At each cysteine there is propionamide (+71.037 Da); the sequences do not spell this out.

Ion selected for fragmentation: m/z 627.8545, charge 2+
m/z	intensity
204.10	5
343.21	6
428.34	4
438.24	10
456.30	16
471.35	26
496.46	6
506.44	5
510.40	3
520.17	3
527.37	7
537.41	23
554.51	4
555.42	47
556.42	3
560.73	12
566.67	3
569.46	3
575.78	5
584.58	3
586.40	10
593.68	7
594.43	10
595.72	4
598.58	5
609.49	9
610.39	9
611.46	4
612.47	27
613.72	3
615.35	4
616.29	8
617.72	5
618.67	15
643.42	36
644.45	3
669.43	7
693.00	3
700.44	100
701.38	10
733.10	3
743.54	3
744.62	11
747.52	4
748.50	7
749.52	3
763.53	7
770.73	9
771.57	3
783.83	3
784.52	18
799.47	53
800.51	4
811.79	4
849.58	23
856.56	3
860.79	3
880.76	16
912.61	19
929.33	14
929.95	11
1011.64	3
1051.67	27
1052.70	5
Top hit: GSVVLVGGDPGIGK
Certainty: 0.99
Modified residues: none
Chemical formula: C55H95N15O18
Calculated monoisotopic mass: 1253.6980 Da
Share of listed intensity explained: 67%
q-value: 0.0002
Peaks accounted for: 204.10 y2, 343.21 b4, 428.34 a5, 438.24 b5-H2O, 456.30 b5, 471.35 y5, 506.44 y11 2+, 527.37 a6, 537.41 b6-H2O, 555.42 b6, 556.42 b6 13C, 569.46 y6-NH3, 586.40 y6, 594.43 b7-H2O, 612.47 b7, 643.42 y7, 644.45 y7 13C, 669.43 b8, 700.44 y8, 701.38 y8 13C, 784.52 b9, 799.47 y9, 800.51 y9 13C, 912.61 y10, 1011.64 y11, 1051.67 b12, 1052.70 b12 13C

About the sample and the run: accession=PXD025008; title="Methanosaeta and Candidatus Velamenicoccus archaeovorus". The digestion used trypsin. Note that the data were acquired on LTQ Orbitrap Velos with CID fragmentation. Fragment m/z values are accurate only to about 0.5.